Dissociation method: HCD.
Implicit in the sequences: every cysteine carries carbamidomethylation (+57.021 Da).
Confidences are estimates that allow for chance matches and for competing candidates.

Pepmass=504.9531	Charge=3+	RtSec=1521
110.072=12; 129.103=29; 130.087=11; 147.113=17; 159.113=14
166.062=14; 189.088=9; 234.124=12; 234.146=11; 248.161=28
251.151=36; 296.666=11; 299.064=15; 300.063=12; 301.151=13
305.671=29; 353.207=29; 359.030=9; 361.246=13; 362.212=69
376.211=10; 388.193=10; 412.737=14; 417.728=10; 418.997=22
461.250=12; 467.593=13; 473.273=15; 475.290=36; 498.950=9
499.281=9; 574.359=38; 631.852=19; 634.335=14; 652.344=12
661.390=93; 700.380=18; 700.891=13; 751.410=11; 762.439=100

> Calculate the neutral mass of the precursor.
1511.837 Da = 3 × (m/z − 1.00728).

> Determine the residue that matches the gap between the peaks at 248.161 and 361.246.
With a residue mass of 113.084, leucine or isoleucine (L/I) matches the gap of 113.085.

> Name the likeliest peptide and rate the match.
HLKEGSVTSVNLTK (prob. 99%)

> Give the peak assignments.
110.072 is imm. H; 129.103 is y1-H2O; 130.087 is y1-NH3; 147.113 is y1; 189.088 is int TS; 248.161 is y2; 251.151 is b2; 301.151 is int SVN; 361.246 is y3; 376.211 is b7^2+; 417.728 is b8-H2O^2+; 461.250 is b9-H2O^2+; 475.290 is y4; 498.950 is p-H2O^3+; 499.281 is p-NH3^3+; 574.359 is y5; 631.852 is y12^2+; 634.335 is b6-H2O; 652.344 is b6; 661.390 is y6; 751.410 is b7; 762.439 is y7

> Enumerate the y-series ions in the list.
y1, y2, y3, y4, y5, y6, y7 and y12.